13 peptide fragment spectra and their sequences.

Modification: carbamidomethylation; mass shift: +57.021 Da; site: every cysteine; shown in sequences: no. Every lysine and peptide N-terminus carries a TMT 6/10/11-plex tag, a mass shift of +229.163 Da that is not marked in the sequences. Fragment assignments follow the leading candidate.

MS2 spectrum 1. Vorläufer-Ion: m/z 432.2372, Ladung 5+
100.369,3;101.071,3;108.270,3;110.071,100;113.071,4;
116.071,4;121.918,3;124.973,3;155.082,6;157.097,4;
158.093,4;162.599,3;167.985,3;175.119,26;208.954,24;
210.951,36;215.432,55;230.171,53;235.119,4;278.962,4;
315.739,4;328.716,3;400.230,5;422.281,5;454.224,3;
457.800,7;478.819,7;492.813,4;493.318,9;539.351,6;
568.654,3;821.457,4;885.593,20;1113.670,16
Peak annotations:
110.071,immonium H
158.093,y1-NH3
175.119,y1
230.171,whole tag
400.230,y4
454.224,y9++
492.813,b6++
1113.670,b7
Top candidate: AKPSAAEHPSHGEGPAR
Reliability: 90%
Calculated mass: 2156.1492 Da; Matched intensity: 48%; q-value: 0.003

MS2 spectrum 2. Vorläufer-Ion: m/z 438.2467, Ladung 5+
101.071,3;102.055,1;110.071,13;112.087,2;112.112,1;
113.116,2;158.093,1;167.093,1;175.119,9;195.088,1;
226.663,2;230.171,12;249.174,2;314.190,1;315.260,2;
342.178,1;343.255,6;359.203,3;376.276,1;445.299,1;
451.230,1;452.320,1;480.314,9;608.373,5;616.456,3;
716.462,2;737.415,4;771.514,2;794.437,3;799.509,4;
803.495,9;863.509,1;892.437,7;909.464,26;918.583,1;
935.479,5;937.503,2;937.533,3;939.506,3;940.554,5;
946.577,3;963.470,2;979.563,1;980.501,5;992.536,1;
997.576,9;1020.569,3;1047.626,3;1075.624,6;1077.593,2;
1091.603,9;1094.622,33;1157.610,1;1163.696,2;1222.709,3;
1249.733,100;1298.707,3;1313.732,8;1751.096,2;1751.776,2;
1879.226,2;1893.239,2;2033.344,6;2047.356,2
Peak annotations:
101.071,immonium Q
102.055,immonium E
110.071,immonium H
112.087,immonium R-NH3
158.093,y1-NH3
167.093,GH-CO internal
175.119,y1
195.088,GH internal
230.171,whole tag
314.190,y6+++
315.260,a1
342.178,y3-NH3
343.255,b1
359.203,y3
445.299,SK internal
452.320,a2
480.314,b2
608.373,b3
716.462,y4
737.415,b4
794.437,b5
803.495,y5
892.437,b6-NH3
909.464,b6
940.554,y6
963.470,b7-NH3
979.563,y7-H2O
980.501,b7
997.576,y7
1077.593,y8-NH3
1094.622,y8
Top candidate: IHQEGDALPGHSKPSR
Reliability: 99%
Calculated mass: 2186.1962 Da; Matched intensity: 49%; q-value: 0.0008

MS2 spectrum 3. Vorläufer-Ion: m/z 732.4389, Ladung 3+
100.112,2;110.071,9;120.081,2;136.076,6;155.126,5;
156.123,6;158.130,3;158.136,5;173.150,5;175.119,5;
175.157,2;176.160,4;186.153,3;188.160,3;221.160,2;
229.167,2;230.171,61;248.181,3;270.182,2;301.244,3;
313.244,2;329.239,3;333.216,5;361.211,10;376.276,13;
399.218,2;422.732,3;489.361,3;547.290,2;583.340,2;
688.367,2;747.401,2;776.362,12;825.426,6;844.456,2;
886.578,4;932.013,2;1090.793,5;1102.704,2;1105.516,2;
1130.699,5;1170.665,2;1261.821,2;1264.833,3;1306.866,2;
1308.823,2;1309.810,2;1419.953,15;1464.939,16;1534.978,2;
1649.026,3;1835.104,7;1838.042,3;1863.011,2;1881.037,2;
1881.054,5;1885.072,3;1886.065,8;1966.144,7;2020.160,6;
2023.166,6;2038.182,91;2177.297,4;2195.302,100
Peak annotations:
230.171,whole tag
333.216,a1
361.211,b1
376.276,y1
547.290,b2
776.362,b4
1090.793,y3
1105.516,b7
1306.866,y5
1419.953,y6
1534.978,y7
1649.026,y8
1835.104,y9
2195.302,precursor
Top candidate: MWNDLSEKKK
Reliability: 99%
Calculated mass: 2194.2955 Da; Matched intensity: 47%; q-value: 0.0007

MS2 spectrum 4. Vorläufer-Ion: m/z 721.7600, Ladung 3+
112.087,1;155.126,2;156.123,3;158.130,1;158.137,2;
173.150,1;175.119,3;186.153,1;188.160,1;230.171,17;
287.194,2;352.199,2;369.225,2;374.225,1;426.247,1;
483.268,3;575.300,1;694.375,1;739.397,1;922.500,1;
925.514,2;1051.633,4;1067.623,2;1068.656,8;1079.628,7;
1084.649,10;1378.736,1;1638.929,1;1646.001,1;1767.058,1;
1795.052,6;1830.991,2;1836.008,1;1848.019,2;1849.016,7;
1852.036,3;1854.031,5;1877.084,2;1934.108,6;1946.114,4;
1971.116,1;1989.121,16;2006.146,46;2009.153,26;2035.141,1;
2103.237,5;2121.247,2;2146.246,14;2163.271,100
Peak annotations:
112.087,immonium R-NH3
175.119,y1
230.171,whole tag
287.194,b1
352.199,y3-NH3
369.225,y3
374.225,b2
426.247,y4
483.268,y5
575.300,b5
1051.633,a7
1067.623,y8-NH3
1079.628,b7
1084.649,y8
1646.001,y11
1767.058,a12
1795.052,b12
1877.084,y14
2163.271,precursor
Top candidate: GSGSGFKPFKGGPPR
Reliability: 99%
Calculated mass: 2162.2569 Da; Matched intensity: 50%; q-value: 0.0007

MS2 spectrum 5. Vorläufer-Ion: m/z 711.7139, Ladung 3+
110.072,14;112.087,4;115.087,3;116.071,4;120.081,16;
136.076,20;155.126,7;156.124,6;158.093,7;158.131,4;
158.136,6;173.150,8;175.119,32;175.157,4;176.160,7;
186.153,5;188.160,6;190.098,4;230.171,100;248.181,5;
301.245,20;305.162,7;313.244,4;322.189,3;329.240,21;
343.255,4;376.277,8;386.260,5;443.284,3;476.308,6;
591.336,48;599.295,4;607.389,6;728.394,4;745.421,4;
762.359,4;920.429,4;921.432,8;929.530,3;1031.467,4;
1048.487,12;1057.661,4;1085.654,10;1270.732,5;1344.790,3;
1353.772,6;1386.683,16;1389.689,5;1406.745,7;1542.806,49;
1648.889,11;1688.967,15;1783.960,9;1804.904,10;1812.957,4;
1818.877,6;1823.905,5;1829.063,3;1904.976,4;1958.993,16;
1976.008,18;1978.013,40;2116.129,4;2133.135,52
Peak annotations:
110.072,immonium H
112.087,immonium R-NH3
120.081,immonium F
136.076,immonium Y
158.093,y1-NH3
175.119,y1
230.171,whole tag
301.245,a1
305.162,y2-NH3
322.189,y2
329.240,b1
476.308,b2
591.336,b3
599.295,y5
728.394,b4
762.359,y6
920.429,y8
1031.467,y9-NH3
1048.487,y9
1057.661,a5
1085.654,b5
1270.732,b7
1353.772,b8-H2O
1542.806,y11
1648.889,b11
1804.904,y13
2133.135,precursor
Top candidate: VFDHKQGTYGGYFR
Reliability: 99%
Calculated mass: 2132.1209 Da; Matched intensity: 64%; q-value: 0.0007

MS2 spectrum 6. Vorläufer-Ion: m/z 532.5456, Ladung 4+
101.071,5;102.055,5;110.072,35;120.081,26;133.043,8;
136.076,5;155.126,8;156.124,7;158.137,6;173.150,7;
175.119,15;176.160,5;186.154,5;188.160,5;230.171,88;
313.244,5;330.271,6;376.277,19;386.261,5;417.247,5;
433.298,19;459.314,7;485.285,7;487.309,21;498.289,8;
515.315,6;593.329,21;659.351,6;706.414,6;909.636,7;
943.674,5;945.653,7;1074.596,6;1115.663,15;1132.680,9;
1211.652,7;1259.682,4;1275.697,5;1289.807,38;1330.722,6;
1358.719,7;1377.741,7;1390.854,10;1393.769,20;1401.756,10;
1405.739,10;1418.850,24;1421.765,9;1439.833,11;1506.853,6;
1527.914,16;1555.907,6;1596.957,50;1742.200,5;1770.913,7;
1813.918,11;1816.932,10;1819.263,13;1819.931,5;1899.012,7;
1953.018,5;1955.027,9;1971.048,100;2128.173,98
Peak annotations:
102.055,immonium E
133.043,immonium C(cam)
136.076,immonium Y
230.171,whole tag
376.277,y1
433.298,y2
498.289,b2-NH3
515.315,b2
593.329,y3
706.414,y4
1115.663,b5-NH3
1275.697,b6-NH3
1393.769,a7
1421.765,b7
Top candidate: ERPYKCELCGK
Reliability: 90%
Calculated mass: 2126.1585 Da; Matched intensity: 25%; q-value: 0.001

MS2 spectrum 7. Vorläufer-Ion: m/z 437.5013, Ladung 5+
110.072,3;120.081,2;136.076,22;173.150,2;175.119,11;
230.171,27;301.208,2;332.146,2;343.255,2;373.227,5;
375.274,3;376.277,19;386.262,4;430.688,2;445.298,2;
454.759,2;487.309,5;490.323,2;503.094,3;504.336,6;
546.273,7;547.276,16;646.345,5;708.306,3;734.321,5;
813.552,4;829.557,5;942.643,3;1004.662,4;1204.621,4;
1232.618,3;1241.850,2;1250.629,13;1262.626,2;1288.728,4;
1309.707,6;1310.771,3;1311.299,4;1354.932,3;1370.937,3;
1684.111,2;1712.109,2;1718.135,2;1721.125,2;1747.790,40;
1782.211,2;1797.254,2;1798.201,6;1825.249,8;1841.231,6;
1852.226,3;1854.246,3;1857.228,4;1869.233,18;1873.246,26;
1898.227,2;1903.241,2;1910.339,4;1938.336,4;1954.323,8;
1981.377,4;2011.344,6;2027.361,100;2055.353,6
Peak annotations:
175.119,y1
230.171,whole tag
343.255,b1
813.552,y5
829.557,b3
942.643,b4
1241.850,y7
1354.932,y8
1370.937,b6
1797.254,a8
1825.249,b8
1841.231,y10
1910.339,a9
1938.336,b9
Top candidate: IKEIAKPKLAR
Reliability: 90%
Calculated mass: 2182.4701 Da; Matched intensity: 17%; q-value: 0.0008

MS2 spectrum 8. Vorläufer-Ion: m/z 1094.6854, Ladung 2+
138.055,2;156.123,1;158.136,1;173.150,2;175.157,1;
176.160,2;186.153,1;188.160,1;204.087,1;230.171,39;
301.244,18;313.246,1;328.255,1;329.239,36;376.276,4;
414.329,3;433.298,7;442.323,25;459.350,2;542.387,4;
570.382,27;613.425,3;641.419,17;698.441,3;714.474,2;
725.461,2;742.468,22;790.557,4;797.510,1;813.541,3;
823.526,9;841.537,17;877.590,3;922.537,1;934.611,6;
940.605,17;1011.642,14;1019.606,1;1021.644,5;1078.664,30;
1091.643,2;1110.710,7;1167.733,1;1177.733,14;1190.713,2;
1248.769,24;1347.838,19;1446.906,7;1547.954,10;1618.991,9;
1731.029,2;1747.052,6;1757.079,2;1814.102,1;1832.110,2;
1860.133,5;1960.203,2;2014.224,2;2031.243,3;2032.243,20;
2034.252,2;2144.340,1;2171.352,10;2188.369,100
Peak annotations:
230.171,whole tag
301.244,a1
329.239,b1
376.276,y1
414.329,a2
433.298,y2
442.323,b2
542.387,a3
570.382,b3
613.425,a4
641.419,b4
714.474,a5
742.468,b5
790.557,y3
813.541,a6
823.526,b6-H2O
841.537,b6
877.590,y4
934.611,y5
940.605,b7
1011.642,b8
1021.644,y6
1078.664,y7
1110.710,b9
1167.733,b10
1177.733,y8
1248.769,y9
1347.838,y10
1446.906,y11
1547.954,y12
1618.991,y13
1747.052,y14
1860.133,y15
2188.369,precursor
Top candidate: VLQATVVAVGSGSKGK
Reliability: 99%
Calculated mass: 2187.3559 Da; Matched intensity: 87%; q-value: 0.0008

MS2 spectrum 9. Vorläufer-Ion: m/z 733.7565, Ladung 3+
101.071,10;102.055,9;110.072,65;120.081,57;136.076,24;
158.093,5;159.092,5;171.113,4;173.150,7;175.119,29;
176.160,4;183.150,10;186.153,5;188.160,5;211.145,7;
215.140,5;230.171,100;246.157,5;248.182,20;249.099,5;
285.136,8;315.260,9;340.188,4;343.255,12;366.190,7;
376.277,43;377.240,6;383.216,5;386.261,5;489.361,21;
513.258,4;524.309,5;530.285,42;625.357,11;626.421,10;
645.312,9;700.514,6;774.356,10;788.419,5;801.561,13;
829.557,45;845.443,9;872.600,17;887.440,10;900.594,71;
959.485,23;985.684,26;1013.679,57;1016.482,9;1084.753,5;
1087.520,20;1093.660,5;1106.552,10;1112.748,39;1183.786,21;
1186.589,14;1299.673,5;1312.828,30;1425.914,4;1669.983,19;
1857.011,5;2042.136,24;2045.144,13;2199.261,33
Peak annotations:
102.055,immonium E
110.072,immonium H
120.081,immonium F
158.093,y1-NH3
171.113,VA internal
175.119,y1
230.171,whole tag
246.157,y2
285.136,FH internal
315.260,a1
343.255,b1
366.190,y3-NH3
383.216,y3
513.258,y4-NH3
530.285,y4
645.312,y5
700.514,b2
774.356,y6
801.561,a3
829.557,b3
872.600,a4
887.440,y7
900.594,b4
985.684,a5
1013.679,b5
1016.482,y8
1084.753,a6
1087.520,y9
1112.748,b6
1183.786,b7
1186.589,y10
1299.673,y11
1312.828,b8
1425.914,b9
1669.983,b11
1857.011,y14
2199.261,precursor
Top candidate: IKEAIVAEIEDFHAR
Reliability: 99%
Calculated mass: 2198.2465 Da; Matched intensity: 73%; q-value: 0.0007

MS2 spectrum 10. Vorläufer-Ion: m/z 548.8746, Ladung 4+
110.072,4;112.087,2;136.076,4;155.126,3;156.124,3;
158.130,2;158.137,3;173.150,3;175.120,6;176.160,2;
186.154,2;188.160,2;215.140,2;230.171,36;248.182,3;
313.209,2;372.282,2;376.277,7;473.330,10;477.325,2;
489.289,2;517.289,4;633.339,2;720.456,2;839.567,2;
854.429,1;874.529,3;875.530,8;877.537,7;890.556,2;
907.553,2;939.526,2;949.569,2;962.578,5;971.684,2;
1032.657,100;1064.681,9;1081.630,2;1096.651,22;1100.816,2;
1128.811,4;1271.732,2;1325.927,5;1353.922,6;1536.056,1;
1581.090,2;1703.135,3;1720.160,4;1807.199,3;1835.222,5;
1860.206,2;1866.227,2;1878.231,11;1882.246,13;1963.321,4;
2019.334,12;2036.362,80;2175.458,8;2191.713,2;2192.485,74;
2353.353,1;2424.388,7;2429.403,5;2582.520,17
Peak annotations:
112.087,immonium R-NH3
230.171,whole tag
376.277,y1
473.330,y2
839.567,y5
1064.681,y8
1100.816,a4
1128.811,b4
1325.927,a7
1353.922,b7
1703.135,b10-NH3
1720.160,b10
2192.485,precursor
Top candidate: AKLKPGAPLRPK
Reliability: 90%
Calculated mass: 2191.4704 Da; Matched intensity: 30%; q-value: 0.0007

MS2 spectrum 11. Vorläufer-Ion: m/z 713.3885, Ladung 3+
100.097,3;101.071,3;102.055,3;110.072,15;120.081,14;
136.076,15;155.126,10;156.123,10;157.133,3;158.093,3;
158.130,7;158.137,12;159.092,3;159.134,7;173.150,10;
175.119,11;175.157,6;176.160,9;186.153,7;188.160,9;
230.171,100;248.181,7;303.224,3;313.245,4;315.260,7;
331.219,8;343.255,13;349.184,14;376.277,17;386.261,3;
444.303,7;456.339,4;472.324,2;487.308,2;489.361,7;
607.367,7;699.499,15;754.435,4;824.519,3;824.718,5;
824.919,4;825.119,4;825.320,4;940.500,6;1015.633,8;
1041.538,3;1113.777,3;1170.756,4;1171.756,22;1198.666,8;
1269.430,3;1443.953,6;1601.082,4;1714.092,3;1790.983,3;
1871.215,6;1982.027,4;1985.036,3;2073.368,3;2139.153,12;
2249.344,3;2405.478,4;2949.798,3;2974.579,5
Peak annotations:
120.081,immonium F
136.076,immonium Y
158.093,y1-NH3
175.119,y1
230.171,whole tag
303.224,a1
331.219,b1
349.184,y3
444.303,b2
607.367,b3
754.435,b4
940.500,b6
1198.666,y8
Top candidate: TLYFADTYLKDSSR
Reliability: 99%
Calculated mass: 2137.1461 Da; Matched intensity: 38%; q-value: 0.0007

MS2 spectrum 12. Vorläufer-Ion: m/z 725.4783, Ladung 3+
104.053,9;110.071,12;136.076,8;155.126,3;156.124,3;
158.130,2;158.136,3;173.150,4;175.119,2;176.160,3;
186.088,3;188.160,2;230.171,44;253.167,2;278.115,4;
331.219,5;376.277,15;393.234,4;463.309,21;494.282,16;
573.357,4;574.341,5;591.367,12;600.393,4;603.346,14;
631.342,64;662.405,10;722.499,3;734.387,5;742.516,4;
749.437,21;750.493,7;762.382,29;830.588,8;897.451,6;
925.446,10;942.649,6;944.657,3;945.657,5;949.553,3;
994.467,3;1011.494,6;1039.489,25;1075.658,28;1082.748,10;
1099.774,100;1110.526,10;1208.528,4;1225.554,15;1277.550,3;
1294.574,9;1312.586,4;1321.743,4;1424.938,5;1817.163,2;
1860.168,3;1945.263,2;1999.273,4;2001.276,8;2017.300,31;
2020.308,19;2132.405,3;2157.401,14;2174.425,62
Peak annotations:
136.076,immonium Y
230.171,whole tag
376.277,y1
393.234,b1
722.499,a2
750.493,b2
830.588,y3
1075.658,b5
1082.748,y5-NH3
1099.774,y5
1424.938,y8
2174.425,precursor
Top candidate: YKPLDLRPKK
Reliability: 99%
Calculated mass: 2173.4122 Da; Matched intensity: 38%; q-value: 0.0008

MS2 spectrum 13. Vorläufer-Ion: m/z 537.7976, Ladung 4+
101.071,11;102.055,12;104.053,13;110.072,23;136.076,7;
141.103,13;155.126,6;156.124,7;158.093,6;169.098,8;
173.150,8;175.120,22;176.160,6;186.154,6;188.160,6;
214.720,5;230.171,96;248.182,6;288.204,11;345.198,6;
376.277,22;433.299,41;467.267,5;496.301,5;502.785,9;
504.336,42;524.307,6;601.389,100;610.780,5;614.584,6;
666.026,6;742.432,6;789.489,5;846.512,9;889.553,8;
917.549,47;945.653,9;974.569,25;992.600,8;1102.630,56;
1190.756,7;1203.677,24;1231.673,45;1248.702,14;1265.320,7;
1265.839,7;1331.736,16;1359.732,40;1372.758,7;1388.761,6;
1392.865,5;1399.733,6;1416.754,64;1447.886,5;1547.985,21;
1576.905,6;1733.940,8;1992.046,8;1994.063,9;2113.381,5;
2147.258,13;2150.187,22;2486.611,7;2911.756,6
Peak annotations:
101.071,immonium Q
102.055,immonium E
104.053,immonium M
141.103,PA-CO internal
169.098,PA internal
230.171,whole tag
345.198,b1
376.277,y1
433.299,y2
504.336,y3
601.389,y4
789.489,b3
846.512,b4
889.553,a5
917.549,b5
974.569,b6
1102.630,b7
1203.677,a8
1231.673,b8
1331.736,a9
1359.732,b9
1388.761,a10
1399.733,b10-NH3
1416.754,b10
Top candidate: DSKGAGQEQGMPAGK
Reliability: 99%
Calculated mass: 2147.1613 Da; Matched intensity: 68%; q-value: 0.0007

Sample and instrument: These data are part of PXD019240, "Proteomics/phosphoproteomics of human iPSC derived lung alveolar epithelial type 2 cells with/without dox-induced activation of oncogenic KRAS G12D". Source organism: Homo sapiens. Digestion was done with trypsin. Analysis was carried out on Q Exactive HF-X. Fragments with a clear isotope pattern were recalculated as singly charged ions.